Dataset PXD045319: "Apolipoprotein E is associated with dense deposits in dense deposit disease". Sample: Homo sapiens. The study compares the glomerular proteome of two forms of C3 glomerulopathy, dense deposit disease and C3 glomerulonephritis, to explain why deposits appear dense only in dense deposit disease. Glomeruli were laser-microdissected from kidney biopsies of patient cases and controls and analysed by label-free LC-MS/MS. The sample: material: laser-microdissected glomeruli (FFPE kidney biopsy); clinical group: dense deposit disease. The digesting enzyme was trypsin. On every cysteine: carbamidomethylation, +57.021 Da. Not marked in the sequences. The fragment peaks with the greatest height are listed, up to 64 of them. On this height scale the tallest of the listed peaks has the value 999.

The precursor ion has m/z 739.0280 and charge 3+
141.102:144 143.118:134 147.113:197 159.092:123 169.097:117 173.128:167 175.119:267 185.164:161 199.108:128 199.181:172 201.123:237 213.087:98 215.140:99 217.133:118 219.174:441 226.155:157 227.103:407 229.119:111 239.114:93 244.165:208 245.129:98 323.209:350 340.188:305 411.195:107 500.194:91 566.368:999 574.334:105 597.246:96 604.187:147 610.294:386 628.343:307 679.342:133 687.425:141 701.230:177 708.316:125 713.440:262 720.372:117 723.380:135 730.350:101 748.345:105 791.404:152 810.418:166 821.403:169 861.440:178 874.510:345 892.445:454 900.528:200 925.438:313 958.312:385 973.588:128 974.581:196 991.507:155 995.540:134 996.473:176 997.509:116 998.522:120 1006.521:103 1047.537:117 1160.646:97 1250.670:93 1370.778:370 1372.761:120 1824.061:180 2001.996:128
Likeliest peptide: none found
Measured neutral mass: 2214.062 Da